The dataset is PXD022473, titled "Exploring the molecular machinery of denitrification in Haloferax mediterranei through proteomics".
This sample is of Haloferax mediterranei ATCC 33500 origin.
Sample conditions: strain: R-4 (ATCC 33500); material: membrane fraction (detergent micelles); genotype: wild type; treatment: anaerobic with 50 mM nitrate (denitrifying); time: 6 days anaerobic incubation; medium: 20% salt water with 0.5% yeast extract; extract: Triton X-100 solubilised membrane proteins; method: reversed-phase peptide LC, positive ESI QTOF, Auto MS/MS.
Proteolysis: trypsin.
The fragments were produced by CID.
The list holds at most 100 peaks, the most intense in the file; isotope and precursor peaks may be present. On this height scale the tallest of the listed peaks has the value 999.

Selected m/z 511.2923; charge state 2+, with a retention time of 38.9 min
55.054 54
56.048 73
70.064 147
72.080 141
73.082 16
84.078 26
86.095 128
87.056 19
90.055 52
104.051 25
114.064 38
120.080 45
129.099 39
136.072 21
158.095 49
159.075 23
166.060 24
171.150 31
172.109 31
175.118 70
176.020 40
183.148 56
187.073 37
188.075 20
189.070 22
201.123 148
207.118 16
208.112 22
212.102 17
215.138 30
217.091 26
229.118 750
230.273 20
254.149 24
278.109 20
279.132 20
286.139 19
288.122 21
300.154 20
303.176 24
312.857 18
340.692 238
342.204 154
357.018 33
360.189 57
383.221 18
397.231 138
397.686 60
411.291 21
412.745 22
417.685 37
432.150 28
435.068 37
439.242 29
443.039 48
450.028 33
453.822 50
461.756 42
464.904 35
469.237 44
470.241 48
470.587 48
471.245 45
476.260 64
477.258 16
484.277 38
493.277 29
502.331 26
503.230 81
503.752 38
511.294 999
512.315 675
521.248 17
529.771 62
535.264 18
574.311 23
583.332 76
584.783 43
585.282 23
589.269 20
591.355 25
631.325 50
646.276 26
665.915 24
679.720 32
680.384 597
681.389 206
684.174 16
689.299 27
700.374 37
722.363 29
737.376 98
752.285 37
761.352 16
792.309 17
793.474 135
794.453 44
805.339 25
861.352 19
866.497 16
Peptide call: VEIPLSHAR - very strong, 99%
Modifications: none; Monoisotopic mass: 1020.5716 Da; Intensity explained: 55%; Cleavages seen: 7 of 8; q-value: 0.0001; Protein: Protein translocase subunit SecY (secY, I3R7N6); Species: Haloferax mediterranei
Fragment annotation:
immonium P 70.06
immonium V 72.08
immonium V 13C 73.08
immonium L/I 86.10
y1-17 158.10
y1 175.12
a2 201.12
b2 229.12
y6^2 340.69
b3 342.20
y3 383.22
y7^2 397.23
y8^2 461.76
y4 470.24
p^2 511.29
y5 583.33
y6 680.38
y6 13C 681.39
y7 793.47